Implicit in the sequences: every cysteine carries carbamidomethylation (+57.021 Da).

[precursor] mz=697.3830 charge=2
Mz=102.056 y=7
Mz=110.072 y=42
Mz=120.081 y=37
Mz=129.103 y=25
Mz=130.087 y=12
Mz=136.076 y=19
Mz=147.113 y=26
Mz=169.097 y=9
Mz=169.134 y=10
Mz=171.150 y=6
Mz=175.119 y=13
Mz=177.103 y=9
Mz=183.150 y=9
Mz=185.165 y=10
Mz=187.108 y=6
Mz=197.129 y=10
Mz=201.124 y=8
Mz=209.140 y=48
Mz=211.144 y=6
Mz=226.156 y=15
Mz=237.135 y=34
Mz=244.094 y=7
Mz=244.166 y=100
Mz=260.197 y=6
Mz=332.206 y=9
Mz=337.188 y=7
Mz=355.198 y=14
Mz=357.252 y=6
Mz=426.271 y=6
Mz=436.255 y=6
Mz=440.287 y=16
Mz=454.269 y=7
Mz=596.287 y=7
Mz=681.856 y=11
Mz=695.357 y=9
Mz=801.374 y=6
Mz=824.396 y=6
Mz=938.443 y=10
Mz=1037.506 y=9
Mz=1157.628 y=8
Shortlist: {"HVIDMVENVLPK": 0.99}
Modified residues: none
Chemical formula: C62H104N16O18S
Theoretical neutral mass: 1392.7435 Da
Mass error: +5.7 ppm
Matched intensity: 65%
Species: Caenorhabditis elegans
Peaks accounted for:
147.11: y1
244.17: y2
357.25: y3
1157.63: y10
237.14: b2
596.29: b5
695.36: b6
824.40: b7
938.44: b8
1037.51: b9
129.10: y1-18
130.09: y1-17
226.16: y2-18
332.21: b3-18
209.14: a2
183.15: int. LP-28
211.14: int. LP
244.09: int. EN
102.06: immonium E
110.07: immonium H

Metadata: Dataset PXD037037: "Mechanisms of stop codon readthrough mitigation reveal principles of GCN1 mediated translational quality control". Species listed for the study: Caenorhabditis elegans and Homo sapiens. Proteins were subjected to digestion with trypsin. Instrument: Q Exactive HF; fragmentation: HCD.